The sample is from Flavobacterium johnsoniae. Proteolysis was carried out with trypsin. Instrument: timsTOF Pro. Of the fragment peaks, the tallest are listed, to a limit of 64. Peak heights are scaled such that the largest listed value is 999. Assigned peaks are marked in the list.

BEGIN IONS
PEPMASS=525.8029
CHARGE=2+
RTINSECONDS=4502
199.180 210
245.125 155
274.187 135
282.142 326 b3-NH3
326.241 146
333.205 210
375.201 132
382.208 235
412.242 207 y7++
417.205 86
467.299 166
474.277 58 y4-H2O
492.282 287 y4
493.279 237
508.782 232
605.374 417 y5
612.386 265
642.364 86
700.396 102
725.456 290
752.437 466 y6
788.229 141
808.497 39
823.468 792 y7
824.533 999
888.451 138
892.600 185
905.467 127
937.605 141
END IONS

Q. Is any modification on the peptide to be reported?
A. Modifications to report: none.

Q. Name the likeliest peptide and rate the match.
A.
1. NLAFLPFTK: 0.99

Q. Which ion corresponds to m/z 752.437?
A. m/z 752.437 represents y6, namely the last 6 residues (FLPFTK), charge 1+.

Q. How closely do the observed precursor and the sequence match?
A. The calculated m/z equals 525.8028; accordingly, the error equals +0.3 ppm.

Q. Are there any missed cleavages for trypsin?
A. Zero missed sites.

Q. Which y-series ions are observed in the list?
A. y4, y5, y6 and y7.